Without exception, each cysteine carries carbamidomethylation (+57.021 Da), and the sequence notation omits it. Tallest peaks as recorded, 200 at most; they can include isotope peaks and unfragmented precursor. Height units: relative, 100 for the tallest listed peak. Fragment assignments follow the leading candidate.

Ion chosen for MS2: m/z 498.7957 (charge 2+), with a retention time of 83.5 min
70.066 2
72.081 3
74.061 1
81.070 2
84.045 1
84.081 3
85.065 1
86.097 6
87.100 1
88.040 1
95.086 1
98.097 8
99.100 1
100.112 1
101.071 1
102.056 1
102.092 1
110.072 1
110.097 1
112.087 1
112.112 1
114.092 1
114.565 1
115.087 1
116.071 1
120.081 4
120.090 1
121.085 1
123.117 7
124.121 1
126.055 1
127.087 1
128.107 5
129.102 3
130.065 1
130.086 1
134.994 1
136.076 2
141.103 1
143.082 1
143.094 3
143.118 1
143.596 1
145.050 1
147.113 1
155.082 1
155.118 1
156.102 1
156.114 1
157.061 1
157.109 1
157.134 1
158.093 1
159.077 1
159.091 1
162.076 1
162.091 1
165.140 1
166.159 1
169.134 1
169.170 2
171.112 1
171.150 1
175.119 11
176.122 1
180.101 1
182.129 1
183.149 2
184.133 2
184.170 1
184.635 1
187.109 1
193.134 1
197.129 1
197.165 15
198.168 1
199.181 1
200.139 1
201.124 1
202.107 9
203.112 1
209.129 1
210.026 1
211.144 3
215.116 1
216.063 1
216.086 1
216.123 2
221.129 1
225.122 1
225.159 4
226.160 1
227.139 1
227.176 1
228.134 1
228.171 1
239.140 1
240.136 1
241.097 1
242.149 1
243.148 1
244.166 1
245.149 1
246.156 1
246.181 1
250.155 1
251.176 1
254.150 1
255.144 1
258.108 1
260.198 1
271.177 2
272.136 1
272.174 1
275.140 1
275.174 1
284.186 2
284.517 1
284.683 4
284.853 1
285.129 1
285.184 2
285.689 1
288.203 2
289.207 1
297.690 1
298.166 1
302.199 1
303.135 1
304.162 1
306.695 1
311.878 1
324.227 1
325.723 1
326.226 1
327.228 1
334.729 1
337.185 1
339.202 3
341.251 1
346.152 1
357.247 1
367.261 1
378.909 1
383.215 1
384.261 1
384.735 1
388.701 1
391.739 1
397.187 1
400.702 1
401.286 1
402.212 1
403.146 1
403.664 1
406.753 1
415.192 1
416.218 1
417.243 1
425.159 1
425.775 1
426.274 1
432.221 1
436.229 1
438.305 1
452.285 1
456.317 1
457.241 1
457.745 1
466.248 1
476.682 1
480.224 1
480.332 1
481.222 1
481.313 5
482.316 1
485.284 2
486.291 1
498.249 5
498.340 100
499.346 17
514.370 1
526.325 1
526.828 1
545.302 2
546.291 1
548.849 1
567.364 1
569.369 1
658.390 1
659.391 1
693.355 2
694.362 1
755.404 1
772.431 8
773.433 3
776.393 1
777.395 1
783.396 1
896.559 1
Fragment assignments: 175.119 [y1], 304.162 [y2], 432.221 [y3], 545.302 [y4], 658.390 [y5], 772.431 [y6], 225.159 [b2], 339.202 [b3], 452.285 [b4], 157.109 [y1-H2O], 158.093 [y1-NH3], 415.192 [y3-NH3], 755.404 [y6-NH3], 98.097 [a1], 197.165 [a2], 72.081 [Imm-V], 84.045 [Imm-E-H2O], 86.097 [Imm-L/I], 101.071 [Imm-Q], 102.056 [Imm-E], 112.087 [Imm-R-NH3], 87.100 [Imm-L/I M+1], 99.100 [a1 M+1], 176.122 [y1 M+1], 198.168 [a2 M+1], 226.160 [b2 M+1], 659.391 [y5 M+1], 773.433 [y6 M+1]
Likeliest peptide: (+26)-VVNLLQER, probability 0.85 or other, probability 0.15
Theoretical neutral mass: 995.5764 Da

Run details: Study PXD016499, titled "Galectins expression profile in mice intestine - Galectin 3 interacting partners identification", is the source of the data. The sample analysed here came from Mus musculus. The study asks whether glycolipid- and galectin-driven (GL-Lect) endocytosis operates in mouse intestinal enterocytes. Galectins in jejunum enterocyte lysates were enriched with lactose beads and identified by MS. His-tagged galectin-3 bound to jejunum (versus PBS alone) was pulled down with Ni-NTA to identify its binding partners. Experimental condition: strain: C57BL/6; material: jejunum enterocytes. Protein cleavage by trypsin. Peptides were fragmented with HCD.